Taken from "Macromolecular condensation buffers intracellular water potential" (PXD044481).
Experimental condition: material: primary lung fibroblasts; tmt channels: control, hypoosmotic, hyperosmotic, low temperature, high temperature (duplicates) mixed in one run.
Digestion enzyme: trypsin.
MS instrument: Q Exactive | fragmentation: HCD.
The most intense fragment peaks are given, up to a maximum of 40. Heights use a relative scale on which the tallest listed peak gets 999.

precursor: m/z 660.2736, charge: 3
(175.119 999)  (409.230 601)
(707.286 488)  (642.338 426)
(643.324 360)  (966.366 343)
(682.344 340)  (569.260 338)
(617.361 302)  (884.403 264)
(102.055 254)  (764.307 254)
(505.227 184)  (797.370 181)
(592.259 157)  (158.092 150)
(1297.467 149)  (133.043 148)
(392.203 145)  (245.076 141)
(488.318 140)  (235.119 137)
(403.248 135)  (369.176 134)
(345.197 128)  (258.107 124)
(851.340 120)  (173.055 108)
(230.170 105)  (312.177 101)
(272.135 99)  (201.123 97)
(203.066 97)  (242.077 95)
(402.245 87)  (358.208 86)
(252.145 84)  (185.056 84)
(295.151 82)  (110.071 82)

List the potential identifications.
(+229.16)-DC(+57.02)SDGSDESDLC(+57.02)PHR
ID confidence: high

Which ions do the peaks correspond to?
y1 at 175.119, y3 at 409.230, b4 at 707.286, b7 at 966.366, y5 at 682.344, y4 at 569.260, y7 at 884.403, E immonium at 102.055, b5 at 764.307, b2 at 505.227, y6 at 797.370, b3 at 592.259, y1-17 at 158.092, b10 at 1297.467, C(cam) immonium at 133.043, y3-17 at 392.203, internal DE at 245.076, internal PH at 235.119, b1 at 345.197, b6 at 851.340, internal DG at 173.055, tag ion at 230.170, y2 at 312.177, internal SD at 203.066, internal SD-18 at 185.056, y2-17 at 295.151, H immonium at 110.071

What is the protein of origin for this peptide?
Low-density lipoprotein receptor-related protein 2 (Lrp2, A2ARV4), residues 3539 to 3553.

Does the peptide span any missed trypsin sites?
Missed sites: 0.